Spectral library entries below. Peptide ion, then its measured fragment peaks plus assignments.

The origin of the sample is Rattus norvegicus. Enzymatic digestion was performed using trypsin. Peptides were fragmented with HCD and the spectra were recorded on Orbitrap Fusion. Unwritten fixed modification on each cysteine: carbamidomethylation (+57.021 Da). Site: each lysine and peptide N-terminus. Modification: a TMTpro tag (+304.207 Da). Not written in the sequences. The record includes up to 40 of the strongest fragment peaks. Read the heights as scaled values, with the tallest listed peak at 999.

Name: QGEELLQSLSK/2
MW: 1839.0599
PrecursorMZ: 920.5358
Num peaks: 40
173.499 482
230.170 727
232.177 168
233.180 348
305.215 544 whole tag
388.288 276
405.278 128 a1
419.258 201
433.273 381 b1
451.320 864 y1
534.285 999
538.352 363 y2
565.363 181
619.337 211 b3
622.385 769
647.368 466
651.436 122 y3
721.453 279
738.468 278 y4
746.437 427
748.380 477 b4
832.485 124
834.537 182
860.479 360
861.464 445 b5
866.526 130 y5
867.530 159
880.515 155
889.027 567
917.574 182
943.516 223
974.548 255 b6
1031.616 215
1056.601 169
1103.608 210
1155.669 197
1679.930 131
1680.929 157
1684.948 171
1685.949 194
Posterior probability: 0.99

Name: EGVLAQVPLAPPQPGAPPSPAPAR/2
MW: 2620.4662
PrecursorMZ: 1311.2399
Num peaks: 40
173.501 186
175.119 61 y1
230.170 94
233.180 36
305.214 76 whole tag
323.171 68 int PPQ
343.208 42 y3
406.262 60 a1
434.257 296 b1
491.278 284 b2
511.299 66 y5
548.283 61 int PPQPGA
548.372 61
562.352 275 a3
589.344 40
590.347 709 b3
670.359 81 y14++
675.435 73 a4
702.429 36
703.431 534 b4
746.471 46 a5
774.467 593 b5
775.409 169 y8-NH3
791.494 152
792.436 324 y8
874.531 174 a6
901.523 41
902.526 999 b6
957.604 43
973.599 121 a7
1001.594 639 b7
1017.546 252 y11
1211.731 77 b9
1242.657 114 y13
1282.769 81 b10
1322.686 62 y14-NH3
1339.710 767 y14
1410.747 97 y15
1620.883 527 y17
1719.952 63 y18
Posterior probability: 0.99

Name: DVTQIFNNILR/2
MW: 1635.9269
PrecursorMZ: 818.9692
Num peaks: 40
120.081 97 imm(F)
158.092 46 y1-NH3
173.498 113
175.119 354 y1
230.170 139
262.119 55
271.176 57 y2-NH3
288.203 57 y2
305.215 64 whole tag
376.161 61 int FNN
394.197 92
401.287 47 y3
418.299 50
420.241 379 b1
498.303 50 y4-NH3
515.330 60 y4
519.310 118 b2
620.357 88 b3
748.416 214 b4
777.444 59
810.960 80
861.500 136 b5
890.529 55
1018.587 65
1118.632 63 y9
1119.634 140
1217.701 132 y10
1218.703 420
1333.731 67
1408.772 84
1459.776 52
1460.776 72
1464.795 106
1465.794 168
1476.801 254
1477.801 426
1480.812 248
1481.814 335
1482.818 999
1510.814 50
Posterior probability: 0.99

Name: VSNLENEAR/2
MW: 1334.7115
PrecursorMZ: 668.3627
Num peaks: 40
158.092 183 y1-NH3
168.114 443
173.500 158
175.119 685 y1
200.140 147
226.082 79 int EN-H2O
229.130 142 y2-NH3
230.170 284
233.180 97
244.093 110 int EN
246.156 987 y2
305.215 267 whole tag
375.199 79 y3
376.288 225 a1
404.283 400 b1
405.231 310
451.320 99
472.215 202 y4-NH3
489.242 541 y4
491.315 102 b2
605.358 397 b3
718.442 254 b4
731.368 108 y6
828.384 86 y7-NH3
847.484 224 b5
932.443 329 y8
961.527 125 b6
1031.512 79
1090.570 110 b7
1106.554 138
1157.558 125
1158.558 146
1160.570 90
1161.573 118
1162.573 164
1174.582 385
1175.582 999
1178.593 571
1179.596 834
1180.599 994
Posterior probability: 0.99